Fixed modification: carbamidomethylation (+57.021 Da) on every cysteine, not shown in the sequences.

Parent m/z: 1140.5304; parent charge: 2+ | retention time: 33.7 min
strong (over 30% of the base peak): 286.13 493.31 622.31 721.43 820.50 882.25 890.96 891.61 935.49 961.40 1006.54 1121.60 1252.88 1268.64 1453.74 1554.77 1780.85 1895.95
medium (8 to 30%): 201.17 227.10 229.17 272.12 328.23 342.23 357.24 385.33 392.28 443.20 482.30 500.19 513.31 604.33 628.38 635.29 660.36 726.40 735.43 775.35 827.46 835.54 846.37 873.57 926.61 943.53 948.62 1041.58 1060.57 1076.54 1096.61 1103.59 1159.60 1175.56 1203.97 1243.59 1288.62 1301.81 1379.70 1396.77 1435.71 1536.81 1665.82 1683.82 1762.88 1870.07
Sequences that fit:
1) DIGVDPETGQFDADVVETGTSK, 99%
PTMs: none; Elemental formula: C96H150N24O40; Precursor mass error: +0.9 ppm; Cleavages seen: 17 of 21; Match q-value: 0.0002; Precursor neutral mass: 2279.046 Da; Residues whose order the peaks leave open: D1-I2, G19-K22
Annotated peaks: 392.28: y(4); 493.31: y(5); 622.31: y(6); 721.43: y(7); 820.50: y(8); 935.49: y(9); 1006.54: y(10); 1121.60: y(11); 1268.64: y(12); 1396.77: y(13); 1453.74: y(14); 1554.77: y(15); 1683.82: y(16); 1780.85: y(17); 890.96: y(17)++; 1895.95: y(18); 948.62: y(18)++; 229.17: b(2); 286.13: b(3); 385.33: b(4); 500.19: b(5); 726.40: b(7); 827.46: b(8); 1159.60: b(11); 604.33: y(6)-H2O; 1103.59: y(11)-H2O; 1379.70: y(13)-NH3; 1435.71: y(14)-H2O; 1536.81: y(15)-H2O; 1665.82: y(16)-H2O; 1762.88: y(17)-H2O; 482.30: b(5)-H2O; 201.17: a(2); 357.24: a(4)

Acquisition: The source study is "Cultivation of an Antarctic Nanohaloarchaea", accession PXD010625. The sample: run type: fraction series; organism: Candidatus Nanohaloarchaeum antarcticus with Halorubrum lacusprofundi (enrichment co-culture); material: cells (whole cell protein extract); extract: SDS-PAGE gel slice, in-gel trypsin digest; fraction: gel slice 95-175 kDa. Proteins were proteolysed with trypsin. Acquired on Orbitrap Fusion Lumos. The fragment scans are low resolution (about ±0.5 m/z).